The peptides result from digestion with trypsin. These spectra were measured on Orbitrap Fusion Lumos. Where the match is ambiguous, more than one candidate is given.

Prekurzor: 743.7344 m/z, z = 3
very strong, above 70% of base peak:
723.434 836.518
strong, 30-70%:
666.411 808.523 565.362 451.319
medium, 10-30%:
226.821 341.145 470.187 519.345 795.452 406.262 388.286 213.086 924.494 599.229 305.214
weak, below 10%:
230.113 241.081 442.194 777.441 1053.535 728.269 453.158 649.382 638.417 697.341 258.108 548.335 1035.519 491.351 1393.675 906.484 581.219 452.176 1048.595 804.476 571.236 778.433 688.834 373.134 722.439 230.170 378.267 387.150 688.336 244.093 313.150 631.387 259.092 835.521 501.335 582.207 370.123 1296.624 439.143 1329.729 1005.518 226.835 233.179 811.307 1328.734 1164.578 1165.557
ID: (tmtpro)-TLFGIPDQEEETNK(tmtpro), 99%
Mods: a TMTpro tag on the N-terminus and a TMTpro tag on K14; Precursor mass error: -0.4 ppm; Matched intensity: 86%; Bonds covered: 12 of 13; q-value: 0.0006; Termini: one end was not made by the enzyme
Fragment matches: internal PD at 213.086, internal QE-28 at 230.113, internal EE-18 at 241.081, internal DQ at 244.093, internal QE at 258.108, internal EE at 259.092, intact tag at 305.214, internal PDQ at 341.145, internal DQE at 373.134, a1 at 378.267, internal QEE at 387.150, b1 at 406.262, y1 at 451.319, internal PDQE at 470.187, a2 at 491.351, b2-18 at 501.335, b2 at 519.345, y2-17 at 548.335, y2 at 565.362, internal PDQEE at 599.229, a3 at 638.417, y3-17 at 649.382, b3 at 666.411, y9-18^2+ at 688.336, y9-17^2+ at 688.834, y9^2+ at 697.341, b4 at 723.434, internal PDQEEE at 728.269, y4-18 at 777.441, y4-17 at 778.433, y4 at 795.452, a5 at 808.523, b5 at 836.518, y5-18 at 906.484, y5 at 924.494, y6-18 at 1035.519, b7 at 1048.595, y6 at 1053.535, y7-17 at 1164.578, y8 at 1296.624, y9 at 1393.675